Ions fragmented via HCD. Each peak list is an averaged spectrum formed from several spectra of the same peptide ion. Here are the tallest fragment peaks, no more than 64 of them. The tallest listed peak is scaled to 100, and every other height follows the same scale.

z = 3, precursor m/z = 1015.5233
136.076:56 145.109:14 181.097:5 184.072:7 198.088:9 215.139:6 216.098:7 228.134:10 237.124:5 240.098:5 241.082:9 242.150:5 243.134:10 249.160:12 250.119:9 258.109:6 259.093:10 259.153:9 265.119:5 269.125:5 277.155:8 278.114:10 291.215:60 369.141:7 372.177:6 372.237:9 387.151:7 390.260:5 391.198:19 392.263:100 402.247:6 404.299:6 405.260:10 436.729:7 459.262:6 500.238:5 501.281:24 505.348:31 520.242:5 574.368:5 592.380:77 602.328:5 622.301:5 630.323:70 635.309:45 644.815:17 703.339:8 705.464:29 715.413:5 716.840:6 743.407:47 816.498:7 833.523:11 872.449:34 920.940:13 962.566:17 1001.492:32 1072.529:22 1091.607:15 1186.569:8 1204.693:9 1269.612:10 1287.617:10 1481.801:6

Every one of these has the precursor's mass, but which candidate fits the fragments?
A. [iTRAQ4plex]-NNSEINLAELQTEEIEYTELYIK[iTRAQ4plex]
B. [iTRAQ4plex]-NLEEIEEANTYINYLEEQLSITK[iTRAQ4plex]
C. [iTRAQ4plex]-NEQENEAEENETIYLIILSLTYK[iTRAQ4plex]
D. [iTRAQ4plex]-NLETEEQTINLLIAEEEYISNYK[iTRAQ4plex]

Answer: B

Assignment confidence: confident, 99%
Fragment matches: [(136.076, "Y immonium"), (145.109, "whole tag"), (198.088, "internal NT-H2O"), (215.139, "internal IT"), (216.098, "internal NT"), (228.134, "internal IN"), (237.124, "internal TY-CO"), (240.098, "internal EQ-H2O"), (241.082, "internal EE-H2O"), (242.150, "internal QL"), (243.134, "internal LE"), (249.160, "internal YI-CO"), (250.119, "internal NY-CO"), (258.109, "internal EQ"), (259.093, "internal EE"), (259.153, "b1"), (265.119, "internal TY"), (277.155, "internal YI"), (278.114, "internal NY"), (291.215, "y1"), (369.141, "internal EEQ-H2O"), (372.177, "internal LEE"), (372.237, "b2"), (387.151, "internal EEQ"), (391.198, "internal YIN"), (392.263, "y2"), (500.238, "internal LEEQ"), (501.281, "b3"), (505.348, "y3"), (520.242, "internal NYLE"), (574.368, "y4-H2O"), (592.380, "y4"), (602.328, "a4"), (630.323, "b4"), (705.464, "y5"), (715.413, "a5"), (743.407, "b5"), (816.498, "y6-NH3"), (833.523, "y6"), (872.449, "b6"), (962.566, "y7"), (1001.492, "b7"), (1072.529, "b8"), (1091.607, "y8"), (1186.569, "b9"), (1204.693, "y9"), (1269.612, "b10-H2O"), (1287.617, "b10"), (1481.801, "y11")]